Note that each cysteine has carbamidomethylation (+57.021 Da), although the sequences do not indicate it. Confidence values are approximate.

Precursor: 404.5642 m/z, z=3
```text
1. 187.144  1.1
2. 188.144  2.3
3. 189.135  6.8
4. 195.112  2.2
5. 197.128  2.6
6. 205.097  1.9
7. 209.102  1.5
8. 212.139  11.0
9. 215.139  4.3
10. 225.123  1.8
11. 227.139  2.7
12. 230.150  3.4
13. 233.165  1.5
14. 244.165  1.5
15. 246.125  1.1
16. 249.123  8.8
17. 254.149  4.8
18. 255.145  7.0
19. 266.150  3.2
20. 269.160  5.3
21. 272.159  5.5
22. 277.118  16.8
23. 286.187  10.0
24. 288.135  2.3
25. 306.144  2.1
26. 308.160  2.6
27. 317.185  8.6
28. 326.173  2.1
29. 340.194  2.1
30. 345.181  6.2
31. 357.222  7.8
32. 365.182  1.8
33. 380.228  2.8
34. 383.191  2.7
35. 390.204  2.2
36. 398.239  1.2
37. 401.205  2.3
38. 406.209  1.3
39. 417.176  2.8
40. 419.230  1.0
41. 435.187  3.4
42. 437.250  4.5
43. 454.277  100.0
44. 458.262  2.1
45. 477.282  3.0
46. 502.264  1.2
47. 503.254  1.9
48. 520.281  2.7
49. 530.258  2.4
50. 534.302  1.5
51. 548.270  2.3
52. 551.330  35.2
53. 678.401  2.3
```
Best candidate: ALSTFLFGSIR
How sure: weak
Neutral mass: 1210.671 Da
Assignments: 272.159 [b(3)], 520.281 [b(5)], 357.222 [y(3)-H2O], 254.149 [b(3)-H2O], 502.264 [b(5)-H2O], 244.165 [a(3)]

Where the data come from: The origin of the sample is Homo sapiens. Proteins were cut into peptides with trypsin. Instrument of acquisition: Q Exactive. Charge deconvolution was applied to those fragments whose charge was readable.